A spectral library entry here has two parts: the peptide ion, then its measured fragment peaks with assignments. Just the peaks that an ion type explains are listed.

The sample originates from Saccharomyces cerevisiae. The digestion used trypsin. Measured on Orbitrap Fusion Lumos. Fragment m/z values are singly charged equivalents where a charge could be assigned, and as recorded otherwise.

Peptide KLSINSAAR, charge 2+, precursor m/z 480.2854
201.12 6 int(LS)
242.19 6 b2
404.23 5 y4
471.78 12 prec-NH3 2+
518.27 12 y5
631.35 12 y6
700.37 4 y7-H2O
718.39 100 y7
831.47 49 y8
959.57 44 prec
Estimated confidence: 99%